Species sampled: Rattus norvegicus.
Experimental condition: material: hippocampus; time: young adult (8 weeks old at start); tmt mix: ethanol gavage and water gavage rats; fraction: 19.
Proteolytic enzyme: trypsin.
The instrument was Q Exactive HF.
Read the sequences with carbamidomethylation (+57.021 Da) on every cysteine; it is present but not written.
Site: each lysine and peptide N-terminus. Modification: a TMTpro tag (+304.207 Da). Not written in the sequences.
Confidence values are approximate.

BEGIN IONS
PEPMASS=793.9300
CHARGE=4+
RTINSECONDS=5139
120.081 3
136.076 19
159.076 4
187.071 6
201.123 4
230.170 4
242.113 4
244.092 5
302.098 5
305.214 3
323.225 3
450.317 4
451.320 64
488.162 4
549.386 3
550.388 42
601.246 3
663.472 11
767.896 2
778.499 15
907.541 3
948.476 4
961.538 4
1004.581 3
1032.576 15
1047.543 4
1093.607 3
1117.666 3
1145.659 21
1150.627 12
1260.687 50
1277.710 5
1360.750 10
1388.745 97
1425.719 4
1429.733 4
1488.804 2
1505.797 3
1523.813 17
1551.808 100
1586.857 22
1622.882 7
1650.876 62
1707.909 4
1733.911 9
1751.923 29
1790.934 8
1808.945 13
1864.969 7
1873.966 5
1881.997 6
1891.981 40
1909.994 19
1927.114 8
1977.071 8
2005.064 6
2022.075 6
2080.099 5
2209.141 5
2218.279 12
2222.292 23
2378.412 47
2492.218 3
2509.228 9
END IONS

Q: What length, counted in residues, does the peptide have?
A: Its length is 24 residues.

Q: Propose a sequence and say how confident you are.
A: RAEVSNAIDQYVTGTIGEGEDLVK (firm)

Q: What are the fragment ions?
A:
136.076	Y immonium
159.076	TG internal
187.071	GE internal
201.123	VT internal
244.092	DQ internal
302.098	GED internal
305.214	intact tag
451.320	y1
550.388	y2
663.472	y3
767.896	b11-NH3^2+
778.499	y4
907.541	y5
961.538	b6
1004.581	a7
1032.576	b7
1093.607	y7
1117.666	a8
1145.659	b8
1150.627	y8
1260.687	b9
1360.750	a10
1388.745	b10
1505.797	y12-NH3
1523.813	a11
1551.808	b11
1586.857	precursor^2+
1622.882	a12
1650.876	b12
1733.911	b13-H2O
1751.923	b13
1790.934	b14-H2O
1808.945	b14
1881.997	a15
1891.981	b15-H2O
1909.994	b15
2005.064	b16-H2O
2080.099	b17
2209.141	b18
2492.218	b21-H2O

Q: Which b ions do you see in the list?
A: b6, b7, b8, b9, b10, b11, b12, b13, b14, b15, b17 and b18.

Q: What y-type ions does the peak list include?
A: y1, y2, y3, y4, y5, y7 and y8.

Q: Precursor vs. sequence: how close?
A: A theoretical m/z of 793.9300 puts the error at 0.0 ppm.

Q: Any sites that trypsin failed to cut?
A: Missed after R1; count 1.